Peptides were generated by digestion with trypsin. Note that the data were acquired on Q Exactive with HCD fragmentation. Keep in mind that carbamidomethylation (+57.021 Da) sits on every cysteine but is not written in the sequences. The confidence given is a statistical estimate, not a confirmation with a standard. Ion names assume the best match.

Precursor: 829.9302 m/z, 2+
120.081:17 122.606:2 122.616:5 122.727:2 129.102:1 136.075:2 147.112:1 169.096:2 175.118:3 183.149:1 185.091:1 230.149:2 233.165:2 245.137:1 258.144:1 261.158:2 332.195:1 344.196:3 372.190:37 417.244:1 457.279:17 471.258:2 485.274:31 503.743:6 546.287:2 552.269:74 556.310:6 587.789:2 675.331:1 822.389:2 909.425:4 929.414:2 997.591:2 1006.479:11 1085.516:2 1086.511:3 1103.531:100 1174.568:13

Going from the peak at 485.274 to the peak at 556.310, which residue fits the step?
The interval measures 71.036 and matches alanine (A), residue mass 71.037.

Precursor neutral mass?
Multiplying (m/z − 1.00728) by 2 gives a neutral mass of 1657.846 Da.

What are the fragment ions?
175.118 y1 +R | 417.244 y3 +LE | 546.287 y4 +E | 675.331 y5 +E | 822.389 y6 +F | 909.425 y7 +S | 1006.479 y8 +P | 503.743 y8^2 | 1103.531 y9 +P | 552.269 y9^2 | 1174.568 y10 +A | 587.789 y10^2 | 372.190 b3 +[-17.0265]-QIF | 485.274 b4 +L | 556.310 b5 +A | 1085.516 y9-H2O | 1086.511 y9-NH3 | 344.196 a3 | 457.279 a4 | 169.096 int. AP | 185.091 int. PS | 233.165 int. IF-CO | 261.158 int. IF | 332.195 int. FLA | 120.081 imm. F

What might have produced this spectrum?
[-17.0265]-QIFLAPPSFEELER
Confidence in the match: 90%

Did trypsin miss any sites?
The peptide contains none.

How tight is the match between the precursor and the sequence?
The error is +6.4 ppm, given a calculated m/z of 829.9249.